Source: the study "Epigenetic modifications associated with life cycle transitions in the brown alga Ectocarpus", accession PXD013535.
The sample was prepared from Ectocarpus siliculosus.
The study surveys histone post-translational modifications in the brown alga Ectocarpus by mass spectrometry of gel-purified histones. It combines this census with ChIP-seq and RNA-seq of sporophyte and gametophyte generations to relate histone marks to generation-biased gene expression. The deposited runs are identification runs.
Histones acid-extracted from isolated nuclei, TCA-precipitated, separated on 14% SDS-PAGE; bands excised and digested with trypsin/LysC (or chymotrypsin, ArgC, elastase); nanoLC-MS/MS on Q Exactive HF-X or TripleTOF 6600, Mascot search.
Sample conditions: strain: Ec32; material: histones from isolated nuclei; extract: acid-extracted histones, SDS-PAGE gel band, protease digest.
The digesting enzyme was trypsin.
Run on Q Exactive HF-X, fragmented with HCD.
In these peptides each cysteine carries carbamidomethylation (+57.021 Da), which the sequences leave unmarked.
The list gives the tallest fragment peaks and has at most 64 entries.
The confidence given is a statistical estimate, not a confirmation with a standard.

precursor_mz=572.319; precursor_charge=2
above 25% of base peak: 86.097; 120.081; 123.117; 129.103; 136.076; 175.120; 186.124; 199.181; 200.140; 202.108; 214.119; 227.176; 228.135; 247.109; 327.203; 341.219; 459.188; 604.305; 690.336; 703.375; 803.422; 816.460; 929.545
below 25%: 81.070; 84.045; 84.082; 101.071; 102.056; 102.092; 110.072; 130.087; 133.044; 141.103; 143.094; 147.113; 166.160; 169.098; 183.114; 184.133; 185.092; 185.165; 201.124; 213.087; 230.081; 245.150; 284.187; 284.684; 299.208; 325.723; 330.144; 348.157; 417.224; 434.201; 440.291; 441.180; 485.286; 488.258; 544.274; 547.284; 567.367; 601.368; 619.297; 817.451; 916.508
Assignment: NLLLAMAGNAR
Posterior probability: 99%
Chemical formula: C48H86N16O14S
Theoretical neutral mass: 1142.6230 Da
Protein match: ATP synthase O subunit, mitochondrial (Esi_0136_0068, D7FJT6)
Organism: Ectocarpus siliculosus
Order not fixed by the main ion series: N1-L2, G8-A10
Assignments:
86.097 Imm-L/I
341.219 b3
200.140 a2
228.135 b2
690.336 y7
175.120 y1
803.422 y8
916.508 y9
619.297 y6
488.258 y5
417.224 y4
Likely also present: NVLLVGLSGDR, charge 2, m/z 571.83; its peaks: b2 214.119, b3 327.203, y4 434.201, b4 440.291, y5 547.284, y6 604.305, y7 703.375, y8 816.460, y9 929.545